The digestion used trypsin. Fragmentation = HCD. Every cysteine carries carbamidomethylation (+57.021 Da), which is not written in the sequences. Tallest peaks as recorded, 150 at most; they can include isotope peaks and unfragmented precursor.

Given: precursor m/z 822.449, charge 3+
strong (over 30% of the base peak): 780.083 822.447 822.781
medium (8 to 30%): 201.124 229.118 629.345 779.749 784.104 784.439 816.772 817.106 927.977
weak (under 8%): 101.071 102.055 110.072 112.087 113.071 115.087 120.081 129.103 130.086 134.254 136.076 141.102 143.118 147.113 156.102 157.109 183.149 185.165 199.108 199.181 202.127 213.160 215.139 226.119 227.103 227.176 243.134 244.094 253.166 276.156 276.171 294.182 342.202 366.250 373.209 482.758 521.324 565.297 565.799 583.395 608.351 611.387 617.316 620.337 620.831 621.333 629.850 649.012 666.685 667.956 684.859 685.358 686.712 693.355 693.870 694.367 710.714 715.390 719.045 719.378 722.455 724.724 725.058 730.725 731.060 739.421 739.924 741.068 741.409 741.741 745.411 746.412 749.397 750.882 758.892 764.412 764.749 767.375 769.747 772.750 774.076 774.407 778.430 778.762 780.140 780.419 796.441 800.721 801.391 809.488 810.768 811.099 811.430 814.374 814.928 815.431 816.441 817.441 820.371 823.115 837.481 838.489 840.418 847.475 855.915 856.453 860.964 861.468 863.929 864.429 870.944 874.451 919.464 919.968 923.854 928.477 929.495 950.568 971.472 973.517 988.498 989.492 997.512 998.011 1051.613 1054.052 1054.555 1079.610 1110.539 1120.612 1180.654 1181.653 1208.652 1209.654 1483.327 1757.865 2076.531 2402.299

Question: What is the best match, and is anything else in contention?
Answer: DILLRPELEELRNEHSARFK
Certainty: 99%

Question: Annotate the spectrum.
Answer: 102.055 is imm(E), 110.072 is imm(H), 112.087 is imm(R-NH3), 120.081 is imm(F), 129.103 is y1-H2O, 130.086 is y1-NH3, 147.113 is y1, 199.108 is PE-CO internal, 199.181 is IL-CO internal, 201.124 is a2, 202.127 is a2 13C, 215.139 is EL-CO internal, 227.103 is PE internal, 227.176 is IL internal, 229.118 is b2, 243.134 is EL internal, 244.094 is NE internal, 276.171 is y2-H2O, 294.182 is y2, 342.202 is b3, 373.209 is y6²⁺, 521.324 is y4, 583.395 is a5, 608.351 is y5, 611.387 is b5, 620.337 is y10-H2O²⁺, 620.831 is y10-NH3²⁺, 621.333 is y10-NH3²⁺ 13C, 629.345 is y10²⁺, 629.850 is y10²⁺ 13C, 684.859 is y11-H2O²⁺, 685.358 is y11-NH3²⁺, 693.870 is y11²⁺, 694.367 is y11²⁺ 13C, 739.421 is b12²⁺, 739.924 is b12²⁺ 13C, 745.411 is y6, 746.412 is y18³⁺, 784.104 is y19³⁺, 784.439 is y19³⁺ 13C, 796.441 is b13²⁺, 809.488 is a7, 814.928 is y13²⁺, 815.431 is y13²⁺ 13C, 816.772 is p-NH3³⁺, 817.106 is p-NH3³⁺ 13C, 817.441 is p-NH3³⁺ 13C2, 822.447 is p³⁺, 822.781 is p³⁺ 13C, 823.115 is p³⁺ 13C2, 837.481 is b7, 838.489 is b7 13C, 860.964 is b14²⁺, 861.468 is b14²⁺ 13C, 870.944 is y14-NH3²⁺, 874.451 is y7, 919.464 is y15-NH3²⁺, 919.968 is y15-NH3²⁺ 13C, 927.977 is y15²⁺, 928.477 is y15²⁺ 13C, 929.495 is b15²⁺, 950.568 is b8, 971.472 is y8-NH3, 988.498 is y8, 997.512 is y16-NH3²⁺, 998.011 is y16-NH3²⁺ 13C, 1051.613 is a9, 1054.052 is y17-NH3²⁺, 1054.555 is y17-NH3²⁺ 13C, 1079.610 is b9, 1180.654 is a10, 1181.653 is a10 13C, 1208.652 is b10, 1209.654 is b10 13C